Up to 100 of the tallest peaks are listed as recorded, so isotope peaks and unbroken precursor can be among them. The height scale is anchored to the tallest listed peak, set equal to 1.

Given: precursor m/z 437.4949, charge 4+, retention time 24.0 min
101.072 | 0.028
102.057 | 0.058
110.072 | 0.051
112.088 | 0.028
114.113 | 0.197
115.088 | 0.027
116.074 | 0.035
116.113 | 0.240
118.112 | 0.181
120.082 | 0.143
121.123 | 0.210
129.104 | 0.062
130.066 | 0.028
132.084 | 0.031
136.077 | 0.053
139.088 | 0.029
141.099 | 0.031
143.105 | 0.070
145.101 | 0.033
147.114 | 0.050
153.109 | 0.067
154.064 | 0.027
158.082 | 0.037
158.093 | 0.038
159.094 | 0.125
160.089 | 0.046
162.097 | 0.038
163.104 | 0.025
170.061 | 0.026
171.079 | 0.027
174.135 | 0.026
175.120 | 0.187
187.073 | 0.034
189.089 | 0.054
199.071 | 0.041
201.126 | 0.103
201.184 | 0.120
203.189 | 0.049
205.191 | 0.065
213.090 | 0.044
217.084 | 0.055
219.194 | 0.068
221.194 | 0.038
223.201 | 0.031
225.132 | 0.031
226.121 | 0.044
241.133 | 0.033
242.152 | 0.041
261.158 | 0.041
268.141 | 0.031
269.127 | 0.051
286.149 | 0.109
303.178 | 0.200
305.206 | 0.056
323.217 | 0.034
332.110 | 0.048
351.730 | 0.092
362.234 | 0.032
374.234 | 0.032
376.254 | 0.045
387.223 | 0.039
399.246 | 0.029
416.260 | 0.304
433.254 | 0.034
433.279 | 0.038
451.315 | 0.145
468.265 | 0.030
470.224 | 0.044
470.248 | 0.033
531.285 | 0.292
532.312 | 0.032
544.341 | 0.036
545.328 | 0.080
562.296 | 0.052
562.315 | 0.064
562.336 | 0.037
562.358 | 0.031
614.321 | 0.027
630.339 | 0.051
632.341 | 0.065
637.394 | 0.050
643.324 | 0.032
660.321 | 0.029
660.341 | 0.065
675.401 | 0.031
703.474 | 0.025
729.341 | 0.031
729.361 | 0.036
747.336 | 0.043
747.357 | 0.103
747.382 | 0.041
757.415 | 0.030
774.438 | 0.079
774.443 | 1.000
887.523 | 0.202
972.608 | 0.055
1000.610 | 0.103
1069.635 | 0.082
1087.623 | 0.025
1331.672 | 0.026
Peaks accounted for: 101.072 -> imm Q | 114.113 -> reporter ion | 116.113 -> reporter ion | 118.112 -> reporter ion | 158.093 -> y1-NH3 | 175.120 -> y1 | 199.071 -> internal SE-H2O | 217.084 -> internal SE | 242.152 -> internal LQ | 286.149 -> y2-NH3 | 303.178 -> y2 | 332.110 -> internal SED | 416.260 -> y3 | 531.285 -> y4 | 544.341 -> b2-H2O | 545.328 -> b2-NH3 | 562.358 -> b2 | 660.341 -> y5 | 729.361 -> y6-H2O | 747.357 -> y6 | 757.415 -> b4-NH3 | 774.443 -> b4 | 887.523 -> b5 | 972.608 -> a6 | 1000.610 -> b6 | 1069.635 -> b7-H2O | 1087.623 -> b7
Proposed sequence: [iTRAQ8plex]-TRPDLLSEDLQR (confidence 0.99)
Mass error: -4.2 ppm | Share of listed intensity explained: 51% | Backbone bonds with an ion: 9 of 11 | Protein: Rho guanine nucleotide exchange factor 1 (ARHGEF1, A0ABI7ZHQ3) | Location: 167-178 | Measured neutral mass: 1745.950 Da | Residues whose order the peaks leave open: T1-R2, P3-D4

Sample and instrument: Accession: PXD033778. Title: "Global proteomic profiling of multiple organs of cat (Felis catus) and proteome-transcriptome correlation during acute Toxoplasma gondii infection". The analysed material came from Felis catus. Sample details: time: 7 days post-infection. Proteins were cut into peptides with trypsin. Instrument: TripleTOF 5600.